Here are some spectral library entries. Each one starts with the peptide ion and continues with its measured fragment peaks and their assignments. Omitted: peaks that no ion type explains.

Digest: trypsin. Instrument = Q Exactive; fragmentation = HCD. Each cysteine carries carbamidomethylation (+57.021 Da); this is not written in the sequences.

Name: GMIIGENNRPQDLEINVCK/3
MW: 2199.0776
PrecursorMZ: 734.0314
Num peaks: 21
161.0735 8 a2
171.1121 5 int IG
189.0686 19 b2
199.1795 11 int II-CO
227.1745 6 int II
302.1519 34 b3
307.1422 13 y2
520.2523 6 y4
633.3373 6 y5
633.6472 5 y16^3
743.3756 5 y12^2
800.3948 12 y13^2
864.9154 10 y14^2
875.4700 7 y7
884.9146 7 y15-NH3^2
893.4272 100 y15^2
941.4628 5 y16-NH3^2
949.9689 47 y16^2
990.4958 7 y8
1006.5130 9 y17^2
1082.5330 5 b10
Estimated probability: 0.99